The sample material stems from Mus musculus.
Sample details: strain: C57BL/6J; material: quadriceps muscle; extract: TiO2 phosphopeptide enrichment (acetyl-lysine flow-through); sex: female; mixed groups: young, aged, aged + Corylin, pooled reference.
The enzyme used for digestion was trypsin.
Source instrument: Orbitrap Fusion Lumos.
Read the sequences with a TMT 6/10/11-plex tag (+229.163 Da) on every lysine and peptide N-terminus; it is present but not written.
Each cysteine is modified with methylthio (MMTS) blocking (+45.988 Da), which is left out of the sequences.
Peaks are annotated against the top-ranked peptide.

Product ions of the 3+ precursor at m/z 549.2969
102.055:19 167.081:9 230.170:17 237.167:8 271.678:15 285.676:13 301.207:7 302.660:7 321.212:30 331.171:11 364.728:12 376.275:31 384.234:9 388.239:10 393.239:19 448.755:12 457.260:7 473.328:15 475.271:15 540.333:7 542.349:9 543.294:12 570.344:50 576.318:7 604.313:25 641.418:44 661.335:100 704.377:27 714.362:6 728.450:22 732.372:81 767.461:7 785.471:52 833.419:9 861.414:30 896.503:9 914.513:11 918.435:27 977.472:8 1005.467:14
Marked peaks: immonium E (102.055); intact tag (230.170); y2²⁺ (237.167); y3-H2O²⁺ (271.678); b1 (301.207); y4-H2O²⁺ (321.212); y5-H2O²⁺ (364.728); y1 (376.275); b2 (388.239); y6-H2O²⁺ (393.239); y7-H2O²⁺ (448.755); b3-H2O (457.260); y2 (473.328); b3 (475.271); y3-H2O (542.349); precursor-H2O³⁺ (543.294); a4 (576.318); b4 (604.313); y4-H2O (641.418); b5 (661.335); a6 (704.377); b6-H2O (714.362); y5-H2O (728.450); b6 (732.372); y6-H2O (785.471); y7-H2O (896.503); y7 (914.513)
Plausible peptides:
1) ASSEGAQ[Ammonia-loss]GSVSPK, 70%